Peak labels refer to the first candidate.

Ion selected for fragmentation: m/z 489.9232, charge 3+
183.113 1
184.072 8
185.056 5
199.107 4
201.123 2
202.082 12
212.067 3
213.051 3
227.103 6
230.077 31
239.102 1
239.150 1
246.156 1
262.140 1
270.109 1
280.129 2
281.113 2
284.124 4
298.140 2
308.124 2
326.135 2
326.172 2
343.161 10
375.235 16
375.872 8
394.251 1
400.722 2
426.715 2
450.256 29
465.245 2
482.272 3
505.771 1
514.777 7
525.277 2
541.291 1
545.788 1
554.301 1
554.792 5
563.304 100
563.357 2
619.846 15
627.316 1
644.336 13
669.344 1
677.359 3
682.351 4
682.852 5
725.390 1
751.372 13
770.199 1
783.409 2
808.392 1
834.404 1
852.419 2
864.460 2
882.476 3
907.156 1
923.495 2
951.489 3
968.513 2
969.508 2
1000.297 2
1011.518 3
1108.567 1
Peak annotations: [(183.113, "TV-H2O internal"), (199.107, "PE-CO internal"), (201.123, "TV internal"), (202.082, "a2"), (212.067, "b2-H2O"), (213.051, "b2-NH3"), (227.103, "PE internal"), (230.077, "b2"), (270.109, "PGD internal"), (326.135, "b3-NH3"), (326.172, "DIP internal"), (343.161, "b3"), (375.235, "y3"), (375.872, "y10+++"), (400.722, "y7++"), (450.256, "y8++"), (482.272, "PEVR internal"), (505.771, "y9-H2O++"), (514.777, "y9++"), (554.301, "y10-H2O++"), (554.792, "y10-NH3++"), (563.304, "y10++"), (619.846, "y11++"), (644.336, "y6"), (677.359, "y12++"), (783.409, "y7-NH3"), (882.476, "y8-NH3"), (1011.518, "y9-NH3"), (1108.567, "y10-NH3")]
Ranked matches:
- NDIPEVRPGDTVR (99%)
Monoisotopic mass: 1466.7478 Da; Error: +0.0 ppm; Intensity explained: 77%; Bonds covered: 8 of 12; Protein: Large ribosomal subunit protein bL19 (rplS, Q8KD91); Taxon: Chlorobaculum tepidum; Order not fixed by the main ion series: P8-D10, T11-R13

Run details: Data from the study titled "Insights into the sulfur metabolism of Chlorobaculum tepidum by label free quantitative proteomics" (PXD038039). Source organism: Chlorobaculum tepidum TLS. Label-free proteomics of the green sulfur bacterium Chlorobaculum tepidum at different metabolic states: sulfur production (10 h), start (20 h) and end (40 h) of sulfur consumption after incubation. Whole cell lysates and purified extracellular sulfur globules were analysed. The sample: material: whole cell lysate; time: 40 hours post incubation. enzyme=trypsin. The data were collected using HCD fragmentation.